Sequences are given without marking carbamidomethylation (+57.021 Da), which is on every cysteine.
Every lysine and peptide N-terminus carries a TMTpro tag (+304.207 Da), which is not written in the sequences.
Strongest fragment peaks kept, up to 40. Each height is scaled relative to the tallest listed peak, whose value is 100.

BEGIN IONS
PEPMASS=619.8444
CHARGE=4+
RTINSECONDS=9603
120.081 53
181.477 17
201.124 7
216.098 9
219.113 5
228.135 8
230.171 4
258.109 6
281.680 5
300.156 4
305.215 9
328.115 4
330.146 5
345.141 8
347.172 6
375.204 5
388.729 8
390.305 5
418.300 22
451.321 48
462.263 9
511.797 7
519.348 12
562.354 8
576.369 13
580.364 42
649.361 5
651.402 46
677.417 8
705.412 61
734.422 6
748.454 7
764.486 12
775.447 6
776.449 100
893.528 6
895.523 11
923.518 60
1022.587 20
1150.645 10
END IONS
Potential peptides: {"ITGEAFVQFASQELAEK": "confident"}
Precursor mass error: -0.9 ppm
Share of listed intensity explained: 88%
Bonds covered: 13 of 16
Neutral mass: 2475.348 Da
Order not fixed by the main ion series: F9-Q12
What each peak is: F immonium (120.081) | internal SQ (216.098) | internal AF (219.113) | internal VQ (228.135) | internal QE (258.109) | y2-H2O^2 (281.680) | tag ion (305.215) | internal SQE (345.141) | internal QFA (347.172) | internal FVQ (375.204) | a1 (390.305) | b1 (418.300) | y1 (451.321) | b2 (519.348) | y2-H2O (562.354) | b3 (576.369) | y2 (580.364) | y3 (651.402) | a4 (677.417) | b4 (705.412) | a5 (748.454) | y4 (764.486) | b5 (776.449) | y5 (893.528) | a6 (895.523) | b6 (923.518) | b7 (1022.587) | b8 (1150.645)

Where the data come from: Organisms in this study: Homo sapiens and Mus musculus. Experimental condition: run type: fraction series; material: hippocampus; tmt channels: wild type and Crbn knockout mice (4 each); fraction: 14. The peptides come from proteins digested with trypsin. Run on Orbitrap Eclipse, fragmented with HCD.